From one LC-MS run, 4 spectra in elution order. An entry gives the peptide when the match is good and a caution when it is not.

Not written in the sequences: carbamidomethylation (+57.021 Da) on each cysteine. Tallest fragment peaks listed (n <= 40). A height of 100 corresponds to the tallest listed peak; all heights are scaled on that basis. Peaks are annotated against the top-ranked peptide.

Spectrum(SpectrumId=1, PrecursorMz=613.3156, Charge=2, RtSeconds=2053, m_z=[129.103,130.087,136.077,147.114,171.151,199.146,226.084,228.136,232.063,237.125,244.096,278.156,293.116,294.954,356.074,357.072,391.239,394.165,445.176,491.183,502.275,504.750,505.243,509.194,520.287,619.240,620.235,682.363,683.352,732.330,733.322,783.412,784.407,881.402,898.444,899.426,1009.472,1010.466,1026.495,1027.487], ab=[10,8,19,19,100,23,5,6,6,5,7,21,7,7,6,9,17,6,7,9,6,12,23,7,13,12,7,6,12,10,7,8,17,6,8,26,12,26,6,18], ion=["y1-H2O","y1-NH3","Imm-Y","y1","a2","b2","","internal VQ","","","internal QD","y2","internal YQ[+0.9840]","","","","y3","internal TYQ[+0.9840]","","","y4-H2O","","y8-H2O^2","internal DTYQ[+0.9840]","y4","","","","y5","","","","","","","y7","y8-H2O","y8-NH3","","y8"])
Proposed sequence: VVQDTYQ[+0.9840]IMK
Match probability: 90%
Next best: VVQ[+0.9840]DTYQIMK (5%)

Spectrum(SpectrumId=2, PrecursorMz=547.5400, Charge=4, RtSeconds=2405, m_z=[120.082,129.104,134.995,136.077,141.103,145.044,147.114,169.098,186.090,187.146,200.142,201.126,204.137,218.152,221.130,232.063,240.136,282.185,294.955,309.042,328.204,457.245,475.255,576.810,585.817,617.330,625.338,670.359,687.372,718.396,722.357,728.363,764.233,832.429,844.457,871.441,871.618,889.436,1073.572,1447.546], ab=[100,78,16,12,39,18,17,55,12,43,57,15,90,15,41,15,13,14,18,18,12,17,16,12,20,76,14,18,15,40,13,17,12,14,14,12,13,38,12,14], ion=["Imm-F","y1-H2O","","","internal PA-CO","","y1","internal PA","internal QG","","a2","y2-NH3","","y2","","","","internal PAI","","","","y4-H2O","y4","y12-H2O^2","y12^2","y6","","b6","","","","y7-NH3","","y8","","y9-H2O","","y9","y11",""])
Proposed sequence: NLKEQGVTFPAIGSQAAEQAK
Match probability: 90%

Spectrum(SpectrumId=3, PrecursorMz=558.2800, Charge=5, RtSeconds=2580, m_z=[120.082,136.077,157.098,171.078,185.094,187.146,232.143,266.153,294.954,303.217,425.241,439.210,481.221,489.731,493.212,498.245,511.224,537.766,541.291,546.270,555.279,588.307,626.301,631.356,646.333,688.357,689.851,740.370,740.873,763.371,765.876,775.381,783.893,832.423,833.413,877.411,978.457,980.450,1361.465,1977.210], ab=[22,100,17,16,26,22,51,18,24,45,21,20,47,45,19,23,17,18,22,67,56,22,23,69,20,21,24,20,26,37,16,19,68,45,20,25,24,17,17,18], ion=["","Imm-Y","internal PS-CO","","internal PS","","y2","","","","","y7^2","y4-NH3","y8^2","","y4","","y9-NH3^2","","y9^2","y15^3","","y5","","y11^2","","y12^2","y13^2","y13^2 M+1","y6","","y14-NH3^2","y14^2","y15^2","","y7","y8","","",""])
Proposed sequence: Q[+0.9840]QSTTLSTLYPSTSSLLTNHQHEGR
Match probability: 55%
Next best: QQ[+0.9840]STTLSTLYPSTSSLLTNHQHEGR (35%); QQSTTLSTLYPSTSSLLTNHQHEGR selected as M+1 (5%)

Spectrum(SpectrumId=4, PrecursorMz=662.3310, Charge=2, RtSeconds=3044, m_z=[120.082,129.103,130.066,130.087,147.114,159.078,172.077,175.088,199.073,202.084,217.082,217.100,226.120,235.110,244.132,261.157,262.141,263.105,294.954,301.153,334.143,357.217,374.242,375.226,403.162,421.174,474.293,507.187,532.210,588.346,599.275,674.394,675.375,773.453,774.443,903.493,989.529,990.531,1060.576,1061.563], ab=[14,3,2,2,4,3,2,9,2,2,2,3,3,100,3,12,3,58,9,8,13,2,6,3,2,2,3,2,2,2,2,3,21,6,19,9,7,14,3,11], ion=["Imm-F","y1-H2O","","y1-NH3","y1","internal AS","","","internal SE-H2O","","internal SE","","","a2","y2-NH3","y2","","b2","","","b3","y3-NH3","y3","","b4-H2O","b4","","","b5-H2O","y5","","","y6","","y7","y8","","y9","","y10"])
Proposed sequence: DFASEVSN[+0.9840]VLNK
Match probability: 55%
Next best: DFASEVSNVLN[+0.9840]K (40%)

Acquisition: In terms of species, the sample is from Homo sapiens. Proteins were cut into peptides with trypsin. The fragments were produced by HCD.